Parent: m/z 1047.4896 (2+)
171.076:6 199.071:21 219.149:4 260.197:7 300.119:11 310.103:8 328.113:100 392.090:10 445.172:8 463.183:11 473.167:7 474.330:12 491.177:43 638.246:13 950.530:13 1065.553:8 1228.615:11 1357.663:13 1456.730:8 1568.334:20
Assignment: [+26.0157]-DGEYFVEYDGGNTFTILK - 90%
Calculated mass: 2092.9630 Da; Share of listed intensity explained: 88%; Bonds covered: 10 of 17; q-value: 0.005; Observed mass: 2092.965 Da; Order taken from the database: D1-G2, G10-F14, T15-I16, L17-K18
Assigned peaks: 260.197 is y2 | 474.330 is y4 | 950.530 is y9 | 1065.553 is y10 | 1228.615 is y11 | 1357.663 is y12 | 1456.730 is y13 | 199.071 is b2 | 328.113 is b3 | 491.177 is b4 | 638.246 is b5 | 310.103 is b3-H2O | 473.167 is b4-H2O | 171.076 is a2 | 300.119 is a3 | 463.183 is a4

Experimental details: The sample derives from Rattus norvegicus. Sample conditions: method: nanoLC-MS/MS, data-dependent acquisition, label-free. Proteolysis: trypsin.